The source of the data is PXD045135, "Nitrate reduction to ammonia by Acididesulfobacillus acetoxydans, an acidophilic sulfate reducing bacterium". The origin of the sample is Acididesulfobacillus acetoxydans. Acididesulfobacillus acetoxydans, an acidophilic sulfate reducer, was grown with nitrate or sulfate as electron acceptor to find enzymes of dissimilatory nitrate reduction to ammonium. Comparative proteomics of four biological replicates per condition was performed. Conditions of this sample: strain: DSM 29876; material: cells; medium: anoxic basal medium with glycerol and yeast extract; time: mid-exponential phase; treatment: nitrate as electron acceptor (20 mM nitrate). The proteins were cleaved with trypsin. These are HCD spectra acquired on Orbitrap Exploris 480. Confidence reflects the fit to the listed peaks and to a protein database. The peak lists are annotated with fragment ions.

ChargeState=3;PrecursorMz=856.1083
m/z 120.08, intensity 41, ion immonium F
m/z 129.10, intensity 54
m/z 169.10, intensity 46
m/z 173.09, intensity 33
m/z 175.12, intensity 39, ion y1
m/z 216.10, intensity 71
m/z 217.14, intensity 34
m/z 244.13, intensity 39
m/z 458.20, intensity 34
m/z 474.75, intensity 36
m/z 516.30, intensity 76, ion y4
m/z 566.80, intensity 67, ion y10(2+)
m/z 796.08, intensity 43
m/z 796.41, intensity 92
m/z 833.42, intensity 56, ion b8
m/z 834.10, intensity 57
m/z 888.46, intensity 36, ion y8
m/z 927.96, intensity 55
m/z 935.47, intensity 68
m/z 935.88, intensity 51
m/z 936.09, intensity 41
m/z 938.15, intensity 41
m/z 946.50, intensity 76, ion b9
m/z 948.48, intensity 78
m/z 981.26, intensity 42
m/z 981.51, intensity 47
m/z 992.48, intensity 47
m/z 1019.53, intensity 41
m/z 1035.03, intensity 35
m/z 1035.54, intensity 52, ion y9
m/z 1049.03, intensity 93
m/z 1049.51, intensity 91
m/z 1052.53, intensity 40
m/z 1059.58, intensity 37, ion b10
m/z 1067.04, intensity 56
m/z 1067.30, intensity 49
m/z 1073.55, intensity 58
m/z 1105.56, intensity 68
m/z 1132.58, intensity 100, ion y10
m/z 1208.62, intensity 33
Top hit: ALAHDPDIILMDEPFGSLDPIMR (prob. 0.90)
Molecular formula: C114H180N28O35S2; Precursor mass error: +16.5 ppm; Backbone bonds with an ion: 8 of 22; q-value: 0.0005; Species: Acididesulfobacillus acetoxydans; Order taken from the database: A1-I8, M11-E13, G16-D19, P20-M22